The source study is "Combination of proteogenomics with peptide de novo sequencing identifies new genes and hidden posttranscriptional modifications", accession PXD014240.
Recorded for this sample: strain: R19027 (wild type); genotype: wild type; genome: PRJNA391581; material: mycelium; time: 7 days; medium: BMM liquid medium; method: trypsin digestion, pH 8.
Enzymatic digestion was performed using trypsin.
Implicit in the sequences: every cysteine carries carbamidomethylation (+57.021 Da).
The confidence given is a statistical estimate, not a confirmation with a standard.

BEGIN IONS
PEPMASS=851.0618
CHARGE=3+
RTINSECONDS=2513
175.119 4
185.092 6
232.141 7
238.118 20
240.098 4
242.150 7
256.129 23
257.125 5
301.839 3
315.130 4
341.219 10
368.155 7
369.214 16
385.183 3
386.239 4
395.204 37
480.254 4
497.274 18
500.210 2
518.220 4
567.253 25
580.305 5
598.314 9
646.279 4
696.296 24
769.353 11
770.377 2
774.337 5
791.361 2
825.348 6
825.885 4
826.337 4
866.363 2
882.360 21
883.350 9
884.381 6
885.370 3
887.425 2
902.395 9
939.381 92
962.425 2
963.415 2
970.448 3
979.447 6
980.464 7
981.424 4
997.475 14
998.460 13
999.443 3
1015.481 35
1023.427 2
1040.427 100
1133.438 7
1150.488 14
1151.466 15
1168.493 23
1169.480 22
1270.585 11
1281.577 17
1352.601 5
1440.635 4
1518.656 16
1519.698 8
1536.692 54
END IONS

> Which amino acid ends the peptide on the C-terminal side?
Arginine [R].

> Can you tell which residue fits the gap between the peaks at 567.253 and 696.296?
The spacing comes out at 129.043. That corresponds to glutamate (E), residue mass 129.043.

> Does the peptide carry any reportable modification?
No, none.

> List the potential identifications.
* GSTSGQQQQIPSALQTGGEEGDYGR: near certain, 99%

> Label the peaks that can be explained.
y(1) 175.119 | y(2) 232.141 | y(3) 395.204 | y(5) 567.253 | y(6) 696.296 | y(8) 882.360 | y(9) 939.381 | y(10) 1040.427 | y(11) 1168.493 | y(12) 1281.577 | y(13) 1352.601 | y(15) 1536.692 | b(6) 518.220 | b(7) 646.279 | b(8) 774.337 | b(9) 902.395 | b(10) 1015.481 | y(11)-NH3 1151.466 | b(4)-H2O 315.130 | b(6)-H2O 500.210 | b(9)-H2O 884.381 | b(9)-NH3 885.370 | b(10)-H2O 997.475 | b(10)-NH3 998.460 | PS internal 185.092 | PSA-H2O internal 238.118 | QI internal 242.150 | PSA internal 256.129 | QQ internal 257.125 | IPSA internal 369.214 | QQQ internal 385.183 | PSALQ internal 497.274

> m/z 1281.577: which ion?
Ion: y(12). m/z: 1281.577. Corresponds to the last 12 residues (LQTGGEEGDYGR), charge 1+.

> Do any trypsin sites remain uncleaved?
None.